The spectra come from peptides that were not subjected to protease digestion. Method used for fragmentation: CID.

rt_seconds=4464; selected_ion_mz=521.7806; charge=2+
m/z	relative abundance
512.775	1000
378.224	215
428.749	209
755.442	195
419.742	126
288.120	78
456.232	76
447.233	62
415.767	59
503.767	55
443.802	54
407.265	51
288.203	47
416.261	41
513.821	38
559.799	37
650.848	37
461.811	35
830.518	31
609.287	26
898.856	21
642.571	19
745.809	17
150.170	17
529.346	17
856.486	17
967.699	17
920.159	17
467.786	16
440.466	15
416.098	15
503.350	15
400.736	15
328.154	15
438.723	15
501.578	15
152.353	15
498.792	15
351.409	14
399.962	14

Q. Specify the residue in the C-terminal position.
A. That is leucine or isoleucine (L/I).

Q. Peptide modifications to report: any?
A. None.

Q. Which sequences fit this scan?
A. ADTPELQRI, probability 99%

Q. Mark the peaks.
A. 288.120: b3, 288.203: y2, 378.224: y6++, 416.261: y3, 419.742: y7-H2O++, 428.749: y7++, 456.232: b8++, 512.775: prec-H2O++, 529.346: y4, 609.287: b6-H2O, 755.442: y6, 856.486: y7